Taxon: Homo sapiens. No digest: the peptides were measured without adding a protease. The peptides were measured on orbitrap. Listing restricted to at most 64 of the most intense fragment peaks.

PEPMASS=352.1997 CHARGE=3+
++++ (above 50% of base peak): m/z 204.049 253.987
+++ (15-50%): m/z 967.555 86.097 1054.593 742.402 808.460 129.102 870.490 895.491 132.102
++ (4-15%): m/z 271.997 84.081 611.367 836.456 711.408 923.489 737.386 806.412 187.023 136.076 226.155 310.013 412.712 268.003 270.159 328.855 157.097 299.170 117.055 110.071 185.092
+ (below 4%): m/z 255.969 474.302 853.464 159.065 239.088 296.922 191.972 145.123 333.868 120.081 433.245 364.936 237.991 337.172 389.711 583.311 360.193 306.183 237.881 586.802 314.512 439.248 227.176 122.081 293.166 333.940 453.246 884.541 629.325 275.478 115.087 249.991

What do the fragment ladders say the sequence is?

Charge 3+ and m/z 352.1997 put the neutral mass of the precursor at 1053.577 Da.

y-ion ladder, read starting at the C-terminus, from H2O plus a proton (19.018):
y1 132.102: +113.084 = L/I
y ion 474.302: +342.200 = possibly R + W
y ion 611.367: +137.065 = H
y ion 742.402: +131.035 = M
y ion 870.490: +128.088 = K
y ion 967.555: +97.065 = P
Last y -> MH+ (whole peptide): 87.03 = S

b ions in order from the N-terminus, measured from a proton (1.007):
b2 185.092: +184.085 = possibly P + S
b ion 737.386: +552.294 = residues left unassigned
b ion 923.489: +186.103 = possibly S + V
From the last b ion to the whole peptide (MH+, less water): 113.08 = L/I

Given the precursor mass, the b ion at 737.386 and the y ion at 474.302 break bonds that are 156.10 apart: R

These steps get as far as SPKMHR[186.103 Da]L, leaving the gaps open. Leu and Ile weigh the same, so both are written L.

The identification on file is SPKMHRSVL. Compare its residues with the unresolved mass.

SV accounts for the 186.103 gap (calc. 186.100).
Calculated mass 1053.575 Da; observed 1053.577 Da.

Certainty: 0.99
Assignments:
  84.081 imm. K-NH3
  86.097 imm. L/I
  110.071 imm. H
  132.102 y1
  157.097 b3 2+
  185.092 b2
  306.183 y5 2+
  360.193 b6-H2O 2+
  412.712 b7 2+
  453.246 b8-H2O 2+
  474.302 y4
  611.367 y5
  737.386 b6
  742.402 y6
  806.412 b7-H2O
  853.464 y7-NH3
  870.490 y7
  895.491 a8
  923.489 b8
  967.555 y8